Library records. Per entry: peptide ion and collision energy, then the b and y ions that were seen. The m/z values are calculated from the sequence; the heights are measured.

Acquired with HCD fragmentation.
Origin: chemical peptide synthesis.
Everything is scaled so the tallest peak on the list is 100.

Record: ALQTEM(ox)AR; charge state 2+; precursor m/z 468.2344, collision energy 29
175.119 32 y1
185.128 36 b2
246.156 21 y2
313.187 5 b3
376.174 5 y6^2
393.191 12 y3
522.234 22 y4
623.282 100 y5
751.340 78 y6

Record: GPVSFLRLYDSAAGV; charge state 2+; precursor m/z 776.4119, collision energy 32
118.086 48 y1
155.081 86 b2
175.108 100 y2
246.145 48 y3
254.150 33 b3
317.182 7 y4
341.182 15 b4
488.250 6 b5
517.295 8 b9^2
574.809 14 b10^2
601.334 8 b6
618.325 28 b11^2
653.843 15 b12^2
689.362 8 b13^2
757.436 32 b7
870.520 29 b8
951.489 19 y9
1033.583 45 b9
1064.573 31 y10
1148.610 71 b10
1211.642 20 y11
1235.642 35 b11
1298.674 65 y12
1306.679 78 b12
1377.716 41 b13
1397.742 12 y13
1434.738 24 b14

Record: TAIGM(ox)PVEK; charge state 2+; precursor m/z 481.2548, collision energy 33
147.113 47 y1
173.092 75 b2
276.155 15 y2
375.224 4 y3
395.212 8 y7^2
472.277 100 y4
619.312 12 y5
676.333 99 y6
789.417 59 y7
860.455 9 y8

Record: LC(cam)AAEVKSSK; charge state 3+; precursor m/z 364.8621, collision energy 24
147.113 17 y1
274.122 13 b2
274.674 6 y5^2
321.177 20 y3
374.714 25 y7^2
410.232 83 y8^2
449.272 14 y4
490.247 100 y9^2
548.340 13 y5
677.383 24 y6
748.420 29 y7

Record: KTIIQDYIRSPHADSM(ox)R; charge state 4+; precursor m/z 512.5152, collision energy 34
175.119 43 y1
230.150 11 b2
343.234 11 b3
366.658 4 y6^2
409.186 42 y3
415.185 3 y7^2
450.219 29 y11^3
456.318 15 b4
484.937 11 b12^3
488.561 3 y12^3
524.213 29 y4
531.248 100 y13^3
536.751 11 y9^2
546.958 4 b14^3
566.330 8 b9^2
568.942 54 y14^3
593.293 23 y10^2
595.250 57 y5
606.637 28 y15^3
609.846 23 b10^2
640.320 35 y16^3
658.372 13 b11^2
674.825 38 y11^2
699.404 10 b6
726.902 5 b12^2
732.338 69 y12^2
796.368 87 y13^2
852.910 63 y14^2

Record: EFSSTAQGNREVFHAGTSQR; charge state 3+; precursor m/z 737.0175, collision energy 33
175.119 14 y1
277.118 13 b2
378.691 19 y7^2
452.225 4 y8^2
548.279 24 y5
604.271 3 b11^2
619.316 41 y6
701.353 5 y12^2
729.863 34 y13^2
756.375 19 y7
793.893 26 y14^2
829.411 47 y15^2
879.935 39 y16^2
903.443 14 y8
923.451 42 y17^2
966.967 100 y18^2
1040.501 9 y19^2
1453.671 4 b13

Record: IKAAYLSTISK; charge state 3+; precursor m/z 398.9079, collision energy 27
147.113 12 y1
224.642 2 y4^2
234.145 53 y2
242.186 3 b2
268.158 4 y5^2
274.166 2 b5^2
313.223 1 b3
324.700 2 y6^2
330.708 1 b6^2
347.229 27 y3
374.224 1 b7^2
384.261 4 b4
448.277 33 y4
535.309 100 y5
541.316 5 y10^2
547.324 42 b5
648.393 13 y6
660.408 8 b6
747.440 1 b7
811.456 2 y7
848.488 1 b8
882.493 1 y8
953.530 2 y9

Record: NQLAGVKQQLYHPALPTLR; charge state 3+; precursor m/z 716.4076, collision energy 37
175.119 32 y1
243.109 42 b2
356.193 13 b3
484.251 5 b5
486.303 24 y4
599.388 7 y5
670.425 7 y6
767.477 100 y7
782.952 8 y13^2
904.536 25 y8
1067.600 18 y9
1180.684 7 y10
1308.742 8 y11
1436.801 7 y12

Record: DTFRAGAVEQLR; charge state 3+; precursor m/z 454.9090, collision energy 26
175.119 19 y1
217.082 14 b2
273.156 5 y4^2
288.203 8 y2
322.690 8 y5^2
360.177 10 b7^2
416.262 30 y3
500.288 10 y9^2
545.304 76 y4
573.823 100 y10^2
624.346 7 y11^2
644.373 16 y5
648.310 8 b6
719.347 64 b7
818.416 13 b8

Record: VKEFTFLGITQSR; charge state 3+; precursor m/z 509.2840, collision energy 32
175.119 7 y1
228.171 3 b2
246.132 5 y4^2
262.151 8 y2
302.674 2 y5^2
303.168 1 b5^2
331.185 2 y6^2
357.213 2 b3
376.703 1 b6^2
387.727 2 y7^2
390.210 16 y3
461.755 1 b8^2
491.257 80 y4
504.282 3 b4
518.297 1 b9^2
585.319 1 y10^2
604.341 15 y5
605.329 8 b5
661.363 100 y6
676.366 1 b12^2
713.888 1 y12^2
752.398 17 b6
774.447 12 y7
865.482 2 b7
921.515 1 y8
922.503 10 b8
1022.563 1 y9
1035.587 1 b9

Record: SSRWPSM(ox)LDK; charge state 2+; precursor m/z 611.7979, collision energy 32
147.113 94 y1
175.071 8 b2
262.140 100 y2
307.656 5 b5^2
331.172 51 b3
351.172 7 b6^2
375.224 38 y3
424.690 20 b7^2
481.232 5 b8^2
517.252 43 b4
522.259 6 y4
524.766 5 y8^2
538.745 8 b9^2
568.282 3 y9^2
609.291 9 y5
614.305 9 b5
701.337 33 b6
706.344 33 y6
848.372 50 b7
892.423 14 y7
961.456 29 b8
1076.483 63 b9

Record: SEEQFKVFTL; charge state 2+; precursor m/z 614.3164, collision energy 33
132.102 40 y1
217.082 100 b2
233.150 75 y2
346.124 20 b3
380.218 7 y3
474.183 23 b4
607.381 24 y5
621.251 19 b5
749.346 8 b6
754.450 33 y6
848.415 46 b7
882.508 10 y7
995.483 23 b8
1011.551 13 y8
1096.531 5 b9

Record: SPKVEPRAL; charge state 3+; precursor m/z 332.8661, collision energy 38
132.102 6 y1
157.097 13 b3^2
185.092 4 b2
203.139 4 y2
313.187 6 b3
359.240 12 y3
412.255 5 b4
456.293 100 y4
585.336 7 y5
684.404 22 y6
812.499 8 y7

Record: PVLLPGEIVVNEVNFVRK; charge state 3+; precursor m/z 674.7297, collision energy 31
147.113 2 y1
197.128 31 b2
303.214 3 y2
310.213 43 b3
402.282 2 y3
423.297 10 b4
549.351 2 y4
552.812 3 y9^2
602.346 3 y10^2
658.888 2 y11^2
663.394 7 y5
706.413 6 b7
751.920 3 y13^2
762.462 6 y6
800.446 100 y14^2
819.497 8 b8
856.988 20 y15^2
891.505 4 y7
913.530 18 y16^2
918.566 5 b9
963.065 4 y17^2
1005.548 12 y8
1104.616 10 y9
1203.684 7 y10
1599.885 2 y14